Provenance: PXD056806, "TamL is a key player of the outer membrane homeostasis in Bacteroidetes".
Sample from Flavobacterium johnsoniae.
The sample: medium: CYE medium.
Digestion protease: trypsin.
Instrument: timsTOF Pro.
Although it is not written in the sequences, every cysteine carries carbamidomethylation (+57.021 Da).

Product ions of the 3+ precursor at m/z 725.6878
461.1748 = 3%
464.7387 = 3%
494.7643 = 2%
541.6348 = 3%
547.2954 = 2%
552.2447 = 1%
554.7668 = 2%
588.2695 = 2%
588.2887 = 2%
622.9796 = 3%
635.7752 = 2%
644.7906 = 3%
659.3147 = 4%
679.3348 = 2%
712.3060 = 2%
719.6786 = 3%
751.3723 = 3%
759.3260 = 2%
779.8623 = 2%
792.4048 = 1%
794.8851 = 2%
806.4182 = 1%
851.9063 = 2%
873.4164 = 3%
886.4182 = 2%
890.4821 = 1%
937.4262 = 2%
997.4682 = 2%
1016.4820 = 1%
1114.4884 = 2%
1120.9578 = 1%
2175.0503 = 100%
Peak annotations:
494.7643 y10²⁺
644.7906 b13²⁺
719.6786 precursor-H2O³⁺
759.3260 b8
794.8851 y16²⁺
886.4182 b18²⁺
2175.0503 precursor
Best candidate: GTDANKGDKEGNTPLMAAASAR - high
Mods: none
Calculated mass: 2174.0386 Da
Precursor mass error: +1.4 ppm
Matched intensity: 69%
Cleavages seen: 5 of 21
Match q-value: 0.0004
Taxon: Flavobacterium johnsoniae
Measured neutral mass: 2174.042 Da